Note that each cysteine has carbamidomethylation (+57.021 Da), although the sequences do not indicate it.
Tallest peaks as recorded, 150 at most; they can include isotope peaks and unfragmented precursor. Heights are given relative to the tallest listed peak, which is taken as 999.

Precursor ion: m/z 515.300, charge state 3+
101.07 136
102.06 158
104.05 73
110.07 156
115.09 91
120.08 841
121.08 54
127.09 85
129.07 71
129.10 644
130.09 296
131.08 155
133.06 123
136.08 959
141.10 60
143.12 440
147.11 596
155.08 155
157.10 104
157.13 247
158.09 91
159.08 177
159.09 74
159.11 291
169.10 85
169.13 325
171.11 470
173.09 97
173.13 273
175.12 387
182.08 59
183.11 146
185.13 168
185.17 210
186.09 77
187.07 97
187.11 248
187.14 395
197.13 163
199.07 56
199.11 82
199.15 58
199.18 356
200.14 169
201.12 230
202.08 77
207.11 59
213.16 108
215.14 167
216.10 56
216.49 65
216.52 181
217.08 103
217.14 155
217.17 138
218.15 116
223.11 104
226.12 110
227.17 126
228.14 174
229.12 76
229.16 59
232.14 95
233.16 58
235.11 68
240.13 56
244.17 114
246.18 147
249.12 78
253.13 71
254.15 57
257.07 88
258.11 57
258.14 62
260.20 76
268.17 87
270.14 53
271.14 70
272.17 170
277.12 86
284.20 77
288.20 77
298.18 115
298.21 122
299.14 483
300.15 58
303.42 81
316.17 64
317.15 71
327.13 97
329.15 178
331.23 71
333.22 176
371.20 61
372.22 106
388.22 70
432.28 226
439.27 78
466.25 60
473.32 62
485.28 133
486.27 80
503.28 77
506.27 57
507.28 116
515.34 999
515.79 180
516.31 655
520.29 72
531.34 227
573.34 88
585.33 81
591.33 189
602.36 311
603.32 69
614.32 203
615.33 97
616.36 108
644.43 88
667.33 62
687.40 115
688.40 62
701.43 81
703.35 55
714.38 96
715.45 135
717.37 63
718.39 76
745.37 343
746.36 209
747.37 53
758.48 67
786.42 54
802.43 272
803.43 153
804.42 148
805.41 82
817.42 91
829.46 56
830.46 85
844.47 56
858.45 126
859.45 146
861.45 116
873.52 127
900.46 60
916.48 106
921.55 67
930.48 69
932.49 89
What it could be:
  PVKNPSYNLVVSVK (prob. 0.95)
Modified residues: none | Formula: C71H118N18O20 | Explained intensity: 18% | Bonds covered: 9 of 13 | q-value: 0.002 | Taxon: Mus musculus | Cleavage: one end was not made by the enzyme | Order not fixed by the main ion series: P1-V2, K3-N4, P5-Y7
Identified fragments: 129.10: y(1)-18, 130.09: y(1)-17, 136.08: Imm-Y, 147.11: y(1), 169.13: a(2), 197.13: b(2), 229.16: y(2)-17, 246.18: y(2), 333.22: y(3), 432.28: y(4), 439.27: b(4), 507.28: b(9)^2, 644.43: y(6), 758.48: y(7), 786.42: b(7), 900.46: b(8)

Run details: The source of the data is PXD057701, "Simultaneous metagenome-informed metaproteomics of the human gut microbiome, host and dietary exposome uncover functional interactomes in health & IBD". Species listed for the study: Homo sapiens and Mus musculus. Digestion: trypsin. How were the ions fragmented? By HCD.